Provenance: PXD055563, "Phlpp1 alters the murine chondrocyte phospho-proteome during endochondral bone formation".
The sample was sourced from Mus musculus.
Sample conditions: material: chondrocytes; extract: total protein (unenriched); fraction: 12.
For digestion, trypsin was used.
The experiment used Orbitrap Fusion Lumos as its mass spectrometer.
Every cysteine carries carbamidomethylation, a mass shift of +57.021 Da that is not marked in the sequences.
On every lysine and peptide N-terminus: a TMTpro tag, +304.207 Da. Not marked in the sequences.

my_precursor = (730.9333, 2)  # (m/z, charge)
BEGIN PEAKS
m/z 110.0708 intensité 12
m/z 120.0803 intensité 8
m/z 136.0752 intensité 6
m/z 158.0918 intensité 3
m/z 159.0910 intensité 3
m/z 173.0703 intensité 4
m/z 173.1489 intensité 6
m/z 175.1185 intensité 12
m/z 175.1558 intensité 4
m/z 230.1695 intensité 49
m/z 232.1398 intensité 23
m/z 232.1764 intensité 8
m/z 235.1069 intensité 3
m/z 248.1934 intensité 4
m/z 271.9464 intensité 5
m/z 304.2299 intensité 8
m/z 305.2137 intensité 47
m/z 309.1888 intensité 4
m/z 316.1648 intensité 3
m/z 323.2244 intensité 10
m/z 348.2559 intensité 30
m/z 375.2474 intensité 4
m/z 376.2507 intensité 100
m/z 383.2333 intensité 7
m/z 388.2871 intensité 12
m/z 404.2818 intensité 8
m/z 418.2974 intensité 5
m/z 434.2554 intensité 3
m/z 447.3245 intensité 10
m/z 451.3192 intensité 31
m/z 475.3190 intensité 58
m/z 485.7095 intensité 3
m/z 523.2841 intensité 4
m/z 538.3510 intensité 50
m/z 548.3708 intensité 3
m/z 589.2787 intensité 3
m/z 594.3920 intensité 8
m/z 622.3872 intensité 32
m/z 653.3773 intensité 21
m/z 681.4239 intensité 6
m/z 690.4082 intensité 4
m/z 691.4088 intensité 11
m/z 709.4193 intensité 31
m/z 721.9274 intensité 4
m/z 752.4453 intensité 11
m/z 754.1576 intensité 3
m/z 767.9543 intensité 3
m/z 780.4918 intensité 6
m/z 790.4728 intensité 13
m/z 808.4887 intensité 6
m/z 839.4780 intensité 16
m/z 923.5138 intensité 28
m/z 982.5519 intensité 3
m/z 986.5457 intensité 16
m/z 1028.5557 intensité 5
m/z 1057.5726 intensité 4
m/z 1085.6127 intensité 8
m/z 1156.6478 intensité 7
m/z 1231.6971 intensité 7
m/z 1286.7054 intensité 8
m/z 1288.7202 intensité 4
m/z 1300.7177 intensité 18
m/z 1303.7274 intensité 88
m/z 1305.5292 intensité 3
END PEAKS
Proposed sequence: AVFSVDSK 99%
Modified residues: only the fixed ones; Calculated monoisotopic mass: 1459.8532 Da; Mass error: -0.8 ppm; Explained intensity: 60%; Bond coverage: 7 of 7; Taxon: Mus musculus; Neutral mass: 1459.852 Da; Order not shown by the fragments: none
Ion assignments:
- 451.3192: y1
- 538.3510: y2
- 653.3773: y3
- 752.4453: y4
- 839.4780: y5
- 986.5457: y6
- 1085.6127: y7
- 376.2507: b1
- 475.3190: b2
- 622.3872: b3
- 709.4193: b4
- 808.4887: b5
- 923.5138: b6
- 691.4088: b4-H2O
- 790.4728: b5-H2O
- 348.2559: a1
- 447.3245: a2
- 594.3920: a3
- 681.4239: a4
- 780.4918: a5
- 721.9274: p-H2O^2
- 235.1069: int. FS
- 120.0803: imm(F)
- 305.2137: cleaved tag